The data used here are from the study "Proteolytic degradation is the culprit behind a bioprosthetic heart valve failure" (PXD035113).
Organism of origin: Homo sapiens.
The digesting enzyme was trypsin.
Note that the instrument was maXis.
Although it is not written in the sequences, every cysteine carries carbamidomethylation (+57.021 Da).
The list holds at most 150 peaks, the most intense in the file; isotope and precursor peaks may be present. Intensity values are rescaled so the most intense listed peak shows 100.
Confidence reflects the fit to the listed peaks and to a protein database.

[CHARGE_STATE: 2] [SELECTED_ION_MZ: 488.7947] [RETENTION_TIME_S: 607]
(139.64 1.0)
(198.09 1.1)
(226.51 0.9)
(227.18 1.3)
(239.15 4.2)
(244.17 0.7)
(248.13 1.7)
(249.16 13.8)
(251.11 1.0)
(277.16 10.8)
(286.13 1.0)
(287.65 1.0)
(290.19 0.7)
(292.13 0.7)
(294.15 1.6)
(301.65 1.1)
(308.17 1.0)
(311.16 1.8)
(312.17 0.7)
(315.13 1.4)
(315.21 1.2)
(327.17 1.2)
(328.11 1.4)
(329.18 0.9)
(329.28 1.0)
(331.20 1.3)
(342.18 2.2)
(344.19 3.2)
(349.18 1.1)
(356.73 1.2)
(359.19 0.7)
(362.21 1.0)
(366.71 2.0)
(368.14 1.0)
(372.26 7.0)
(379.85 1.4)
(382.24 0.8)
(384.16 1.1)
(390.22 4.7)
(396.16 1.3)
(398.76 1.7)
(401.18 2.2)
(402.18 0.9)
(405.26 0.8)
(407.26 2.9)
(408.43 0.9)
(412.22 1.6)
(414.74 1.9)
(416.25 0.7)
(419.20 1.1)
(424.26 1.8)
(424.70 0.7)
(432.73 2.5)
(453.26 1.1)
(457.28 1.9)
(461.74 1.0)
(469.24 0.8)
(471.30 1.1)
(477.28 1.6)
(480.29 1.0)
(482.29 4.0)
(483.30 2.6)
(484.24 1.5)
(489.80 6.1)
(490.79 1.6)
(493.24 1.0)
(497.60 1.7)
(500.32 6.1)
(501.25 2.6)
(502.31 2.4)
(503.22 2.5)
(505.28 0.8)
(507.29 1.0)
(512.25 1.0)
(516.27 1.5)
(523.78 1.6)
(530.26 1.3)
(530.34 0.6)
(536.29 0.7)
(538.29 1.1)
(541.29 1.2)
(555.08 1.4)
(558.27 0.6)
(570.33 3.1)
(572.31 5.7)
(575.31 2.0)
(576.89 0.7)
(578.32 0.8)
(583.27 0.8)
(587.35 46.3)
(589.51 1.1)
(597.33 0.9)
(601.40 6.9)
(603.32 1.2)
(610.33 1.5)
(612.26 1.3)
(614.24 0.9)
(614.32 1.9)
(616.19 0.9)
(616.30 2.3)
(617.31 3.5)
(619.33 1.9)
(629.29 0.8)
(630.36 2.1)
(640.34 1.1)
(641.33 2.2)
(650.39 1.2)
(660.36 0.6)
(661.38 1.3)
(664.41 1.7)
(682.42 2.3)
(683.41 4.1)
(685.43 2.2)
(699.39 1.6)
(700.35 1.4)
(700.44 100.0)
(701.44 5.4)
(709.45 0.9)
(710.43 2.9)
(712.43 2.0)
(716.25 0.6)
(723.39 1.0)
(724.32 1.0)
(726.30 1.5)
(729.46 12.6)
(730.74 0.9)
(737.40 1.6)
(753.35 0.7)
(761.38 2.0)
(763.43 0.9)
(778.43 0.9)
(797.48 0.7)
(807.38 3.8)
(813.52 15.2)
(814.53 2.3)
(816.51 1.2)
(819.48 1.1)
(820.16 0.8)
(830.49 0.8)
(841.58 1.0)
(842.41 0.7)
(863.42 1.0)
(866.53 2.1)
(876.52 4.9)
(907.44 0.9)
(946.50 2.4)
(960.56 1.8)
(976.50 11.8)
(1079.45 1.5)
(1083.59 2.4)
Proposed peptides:
#1 YLLSQKPK (99%)
Modified residues: none
Formula: C46H77N11O12
Calculated mass: 975.5753 Da
Precursor error: -0.5 ppm
Protein's organism: Homo sapiens
Precursor neutral mass: 975.575 Da
Explained peaks: 244.17: y2, 372.26: y3, 500.32: y4, 587.35: y5, 700.44: y6, 813.52: y7, 407.26: y7 2+, 277.16: b2, 477.28: b4, 830.49: b7, 570.33: y5-NH3, 682.42: y6-H2O, 683.41: y6-NH3, 249.16: a2, 227.18: internal LL, 329.18: internal LSQ, 344.19: internal SQK, 457.28: internal LSQK, 701.44: y6 iso1, 814.53: y7 iso1